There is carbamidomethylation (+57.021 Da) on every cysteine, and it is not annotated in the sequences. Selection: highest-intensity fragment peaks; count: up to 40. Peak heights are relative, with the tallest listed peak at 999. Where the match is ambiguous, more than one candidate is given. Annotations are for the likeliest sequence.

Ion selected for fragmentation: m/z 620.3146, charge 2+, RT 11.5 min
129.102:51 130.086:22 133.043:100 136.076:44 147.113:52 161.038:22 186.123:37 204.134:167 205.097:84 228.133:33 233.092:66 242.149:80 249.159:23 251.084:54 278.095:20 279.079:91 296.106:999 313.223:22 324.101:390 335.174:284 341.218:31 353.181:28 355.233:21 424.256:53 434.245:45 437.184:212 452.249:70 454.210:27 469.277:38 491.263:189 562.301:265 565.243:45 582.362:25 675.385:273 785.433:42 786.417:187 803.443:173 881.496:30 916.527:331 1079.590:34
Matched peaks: y1 147.113, y2 204.134, y3 335.174, y4 434.245, y5 491.263, y6 562.301, y7 675.385, y8 803.443, y9 916.527, y10 1079.590, b2 324.101, b3 437.184, b4 565.243, y1-H2O 129.102, y1-NH3 130.086, y2-H2O 186.123, y8-NH3 786.417, a1 133.043, a2 296.106, int AGV 228.133, int LQ 242.149, int LAGV 341.218, int LQL 355.233, imm Y 136.076
Putative peptide: CYLQLAGVMGK
Assignment confidence: high, 99%
Alternatives: none
Mass error: -0.4 ppm | Share of listed intensity explained: 85% | Bonds covered: 10 of 10 | Measured neutral mass: 1238.615 Da | Order not shown by the fragments: none

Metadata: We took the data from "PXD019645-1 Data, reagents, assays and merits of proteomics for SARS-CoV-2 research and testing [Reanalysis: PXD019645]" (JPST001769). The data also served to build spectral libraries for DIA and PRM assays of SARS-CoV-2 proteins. Cleaved with trypsin. Instrument for these spectra: Orbitrap Fusion Lumos.